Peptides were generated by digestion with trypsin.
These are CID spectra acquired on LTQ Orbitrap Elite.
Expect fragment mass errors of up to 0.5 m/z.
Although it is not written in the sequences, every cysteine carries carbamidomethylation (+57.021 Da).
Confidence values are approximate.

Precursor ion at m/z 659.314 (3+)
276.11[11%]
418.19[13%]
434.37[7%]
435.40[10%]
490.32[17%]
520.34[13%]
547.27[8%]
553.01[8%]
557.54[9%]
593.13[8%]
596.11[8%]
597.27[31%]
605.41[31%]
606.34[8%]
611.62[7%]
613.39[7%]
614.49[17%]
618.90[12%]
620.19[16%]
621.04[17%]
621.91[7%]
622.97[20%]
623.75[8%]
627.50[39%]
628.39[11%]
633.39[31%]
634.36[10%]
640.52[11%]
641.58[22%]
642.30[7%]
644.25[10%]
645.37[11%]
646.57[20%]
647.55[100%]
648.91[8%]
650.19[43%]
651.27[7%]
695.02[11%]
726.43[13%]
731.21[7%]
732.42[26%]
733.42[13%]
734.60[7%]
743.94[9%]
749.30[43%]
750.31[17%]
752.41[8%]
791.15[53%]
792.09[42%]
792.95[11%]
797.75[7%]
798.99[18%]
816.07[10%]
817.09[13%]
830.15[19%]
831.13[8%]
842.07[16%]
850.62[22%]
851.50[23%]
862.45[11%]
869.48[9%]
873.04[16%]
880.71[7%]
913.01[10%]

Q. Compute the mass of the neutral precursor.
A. 1974.920 Da, found by subtracting 1.00728 from the m/z and multiplying the difference by 3.

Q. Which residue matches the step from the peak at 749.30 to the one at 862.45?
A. Delta = 113.15; match: leucine or isoleucine (L/I) (residue mass 113.08).

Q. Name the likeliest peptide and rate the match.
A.
1. DLHNM[Oxidation]QNGSTLVCTLTR (98%)

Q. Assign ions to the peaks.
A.
749.30  y6
650.19  y5
605.41  b11-H2O(2+)
614.49  b11(2+)
750.31  y6 13C
490.32  y4
276.11  y2
862.45  y7
435.40  b7(2+)
869.48  b7
743.94  b13(2+)
651.27  y5 13C
611.62  y11(2+)
731.21  y6-H2O

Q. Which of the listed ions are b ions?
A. b7, b11 and b13.

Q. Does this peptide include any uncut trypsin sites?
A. No missed cleavages.